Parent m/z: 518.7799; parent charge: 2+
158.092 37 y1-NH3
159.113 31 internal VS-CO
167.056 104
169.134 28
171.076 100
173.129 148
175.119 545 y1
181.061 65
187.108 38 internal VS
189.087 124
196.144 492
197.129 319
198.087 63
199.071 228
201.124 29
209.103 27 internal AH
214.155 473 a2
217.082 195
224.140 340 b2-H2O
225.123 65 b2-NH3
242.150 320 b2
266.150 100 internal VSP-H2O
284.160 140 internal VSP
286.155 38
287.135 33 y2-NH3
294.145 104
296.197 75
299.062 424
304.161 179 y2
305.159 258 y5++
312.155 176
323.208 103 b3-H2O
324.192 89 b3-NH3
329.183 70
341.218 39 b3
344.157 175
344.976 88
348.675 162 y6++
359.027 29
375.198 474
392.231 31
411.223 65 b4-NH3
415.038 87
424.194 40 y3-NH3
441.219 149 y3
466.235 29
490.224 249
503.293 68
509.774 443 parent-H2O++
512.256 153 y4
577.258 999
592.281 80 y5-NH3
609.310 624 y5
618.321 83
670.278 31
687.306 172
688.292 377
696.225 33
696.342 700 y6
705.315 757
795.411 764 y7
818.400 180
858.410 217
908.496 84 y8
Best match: QLVSPAHER
Confidence: 0.99
Modified residues: none; Calculated monoisotopic mass: 1035.5461 Da; Precursor mass error: -0.9 ppm; Bond coverage: 8 of 8; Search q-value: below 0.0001; Organism: Ruegeria pomeroyi; Measured neutral mass: 1035.545 Da
Apparently also in the isolation window: ESIQSDAER, charge 2, m/z 517.74; its peaks: b2 217.08, y3 375.20, y4 490.22, y5 577.26, y6 705.32, y7 818.40

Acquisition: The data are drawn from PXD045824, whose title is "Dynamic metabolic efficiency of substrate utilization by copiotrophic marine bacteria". Species in the dataset: Alteromonas macleodii and Ruegeria pomeroyi DSS-3. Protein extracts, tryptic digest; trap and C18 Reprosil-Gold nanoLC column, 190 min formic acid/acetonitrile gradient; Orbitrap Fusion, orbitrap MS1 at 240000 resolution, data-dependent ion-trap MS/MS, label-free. Recorded for this sample: strain: DSS-3; material: cells; medium: acetate. Protease for the digest: trypsin. Instrument = Orbitrap Fusion.